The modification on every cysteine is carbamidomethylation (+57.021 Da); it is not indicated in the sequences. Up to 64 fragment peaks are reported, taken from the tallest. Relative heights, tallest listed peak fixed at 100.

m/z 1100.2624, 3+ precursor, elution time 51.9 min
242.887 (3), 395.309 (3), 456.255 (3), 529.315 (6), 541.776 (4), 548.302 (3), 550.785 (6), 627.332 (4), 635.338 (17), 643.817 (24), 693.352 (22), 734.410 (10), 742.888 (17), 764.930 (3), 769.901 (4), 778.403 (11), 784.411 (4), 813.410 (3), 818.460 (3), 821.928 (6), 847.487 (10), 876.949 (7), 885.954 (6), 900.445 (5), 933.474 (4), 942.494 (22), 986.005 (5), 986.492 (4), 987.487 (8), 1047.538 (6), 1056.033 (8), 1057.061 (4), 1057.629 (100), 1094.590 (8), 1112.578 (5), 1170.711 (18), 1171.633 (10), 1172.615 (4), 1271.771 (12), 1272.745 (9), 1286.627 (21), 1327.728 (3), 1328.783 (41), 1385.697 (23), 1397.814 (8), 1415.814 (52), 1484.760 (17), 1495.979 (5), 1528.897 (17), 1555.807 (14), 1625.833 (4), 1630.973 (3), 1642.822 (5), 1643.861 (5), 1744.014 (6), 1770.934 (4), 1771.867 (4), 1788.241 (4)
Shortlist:
1. RIELDSADSIADVVASQLSGTIPIIVSSGSLGK	99%
Mods: none; Molecular formula: C142H244N38O51; Precursor error: -0.4 ppm; Order not fixed by the main ion series: R1-D8, A11-D12, P23-I24, S28-K33
Assignments: 1057.629 = y11 | 1415.814 = y15 | 1328.783 = y14 | 643.817 = b12(2+) | 1385.697 = b13 | 693.352 = b13(2+) | 942.494 = b18(2+) | 1286.627 = b12 | 1170.711 = y12 | 742.888 = b14(2+) | 1528.897 = y16 | 1484.760 = b14 | 635.338 = y7 | 1555.807 = b15 | 1271.771 = y13 | 778.403 = b15(2+) | 847.487 = y9 | 734.410 = y8 | 1056.033 = b21-H2O(2+) | 987.487 = b9 | 1397.814 = y15-H2O | 1094.590 = prec-NH3(3+) | 876.949 = b17-H2O(2+) | 885.954 = b17(2+) | 529.315 = y11(2+) | 821.928 = b16(2+) | 550.785 = b10(2+) | 1744.014 = y18 | 986.005 = b19(2+) | 1112.578 = b22-H2O(2+) | 900.445 = b8 | 1642.822 = b16 | 933.474 = b18-H2O(2+) | 769.901 = b15-NH3(2+) | 541.776 = b10-H2O(2+) | 1625.833 = b16-NH3 | 1327.728 = y28-H2O(2+) | 548.302 = y6 | 813.410 = b16-NH3(2+)

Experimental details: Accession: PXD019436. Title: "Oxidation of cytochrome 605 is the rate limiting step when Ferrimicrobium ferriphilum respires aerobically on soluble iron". The analysed material came from Ferrimicrobium acidiphilum DSM 19497. Recorded for this sample: strain: DSM 19497; material: cells. Proteins were cut into peptides with trypsin. Which instrument and fragmentation? Orbitrap Fusion and HCD.